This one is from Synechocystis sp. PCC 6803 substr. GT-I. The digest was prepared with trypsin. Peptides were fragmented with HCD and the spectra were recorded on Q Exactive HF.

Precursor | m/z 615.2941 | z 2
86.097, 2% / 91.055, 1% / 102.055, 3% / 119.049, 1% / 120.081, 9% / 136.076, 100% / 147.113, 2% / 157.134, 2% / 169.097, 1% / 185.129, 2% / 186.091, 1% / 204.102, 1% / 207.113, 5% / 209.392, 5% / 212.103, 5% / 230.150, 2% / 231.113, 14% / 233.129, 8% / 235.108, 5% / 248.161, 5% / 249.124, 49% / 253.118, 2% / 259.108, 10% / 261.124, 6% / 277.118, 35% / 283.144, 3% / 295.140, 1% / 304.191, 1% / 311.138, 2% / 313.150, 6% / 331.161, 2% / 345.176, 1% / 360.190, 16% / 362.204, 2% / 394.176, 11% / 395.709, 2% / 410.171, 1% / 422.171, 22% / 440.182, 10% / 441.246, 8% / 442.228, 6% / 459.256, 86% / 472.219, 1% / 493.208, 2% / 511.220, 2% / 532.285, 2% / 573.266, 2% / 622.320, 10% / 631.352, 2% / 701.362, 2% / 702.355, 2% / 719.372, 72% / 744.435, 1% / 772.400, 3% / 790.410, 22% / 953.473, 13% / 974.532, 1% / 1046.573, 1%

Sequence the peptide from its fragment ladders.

In neutral form, the 2+ precursor at m/z 615.2941 has a mass of 1228.574 Da.

y fragments, read from the C-terminus, starting with one water and one proton (19.018):
y1 147.113: +128.095 = K
y2 248.161: +101.048 = T
y3 362.204: +114.043 = N
y4 459.256: +97.052 = P
y5 622.320: +163.064 = Y
y6 719.372: +97.052 = P
y7 790.410: +71.038 = A
y8 953.473: +163.063 = Y
Between the last y ion and the whole peptide (MH+): 276.11 = a gap, perhaps E + F

Reading from the N-terminal end, the b series starts at a proton (1.007):
b2 277.118: +276.111 = a gap, perhaps E + F
b3 440.182: +163.064 = Y
b4 511.220: +71.038 = A

Together the steps give <gap 276.111>YAPYPNTK, with each open stretch written as its mass.

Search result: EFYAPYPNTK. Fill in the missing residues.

276.111: EF, 276.111 by calculation
Whole peptide: calculated 1228.576 Da, measured 1228.574.

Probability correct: 99%
Peak annotations: y1+ +K 147.113, y2+ +T 248.161, y3+ +N 362.204, y4+ +P 459.256, y5+ +Y 622.320, y6+ +P 719.372, y6++ 360.190, y7+ +A 790.410, y7++ 395.709, y8+ +Y 953.473, b2+ +EF 277.118, b3+ +Y 440.182, b4+ +A 511.220, y2-H2O+ 230.150, y3-NH3+ 345.176, y4-H2O+ 441.246, y4-NH3+ 442.228, y6-H2O+ 701.362, y7-H2O+ 772.400, b2-H2O+ 259.108, b3-H2O+ 422.171, b4-H2O+ 493.208, a1+ 102.055, a2+ 249.124, int(AP) 169.097, int(YA-CO) 207.113, int(PN) 212.103, int(PY-CO) 233.129, int(YA) 235.108, int(PY) 261.124, int(FY-CO) 283.144, int(PNT-H2O) 295.140, int(FY) 311.138, int(PNT) 313.150, int(PYPN) 472.219, int(PYPNT) 573.266, imm. F 120.081, imm. Y 136.076